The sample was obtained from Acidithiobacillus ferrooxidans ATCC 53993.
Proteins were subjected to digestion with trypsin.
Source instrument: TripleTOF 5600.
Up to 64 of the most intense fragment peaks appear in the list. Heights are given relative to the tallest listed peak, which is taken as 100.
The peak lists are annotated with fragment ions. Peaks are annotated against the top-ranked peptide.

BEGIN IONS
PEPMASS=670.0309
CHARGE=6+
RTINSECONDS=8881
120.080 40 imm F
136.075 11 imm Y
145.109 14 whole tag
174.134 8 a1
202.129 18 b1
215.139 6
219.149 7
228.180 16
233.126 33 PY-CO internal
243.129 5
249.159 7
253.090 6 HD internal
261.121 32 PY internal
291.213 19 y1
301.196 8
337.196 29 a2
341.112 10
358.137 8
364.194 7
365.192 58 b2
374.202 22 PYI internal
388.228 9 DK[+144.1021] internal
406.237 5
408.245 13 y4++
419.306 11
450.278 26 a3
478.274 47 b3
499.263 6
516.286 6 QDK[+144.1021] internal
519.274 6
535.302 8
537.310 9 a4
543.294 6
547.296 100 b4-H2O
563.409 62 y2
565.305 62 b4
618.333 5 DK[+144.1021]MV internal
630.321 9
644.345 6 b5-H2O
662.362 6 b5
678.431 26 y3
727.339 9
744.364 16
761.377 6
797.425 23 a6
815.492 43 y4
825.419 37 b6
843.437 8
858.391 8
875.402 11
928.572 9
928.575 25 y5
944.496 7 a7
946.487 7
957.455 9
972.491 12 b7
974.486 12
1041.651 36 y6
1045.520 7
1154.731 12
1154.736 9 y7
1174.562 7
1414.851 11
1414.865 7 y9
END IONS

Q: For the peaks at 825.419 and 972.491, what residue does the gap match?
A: Peak-to-peak difference 147.072; matches phenylalanine (F), residue mass 147.068.

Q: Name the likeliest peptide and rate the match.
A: [+144.1021]-GYLSPYFVNNQDK[+144.1021]MVAELENPYILLHDK[+144.1021]K[+144.1021]
Certainty: high

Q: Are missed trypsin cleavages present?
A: Uncut after K13 and K28; total 2.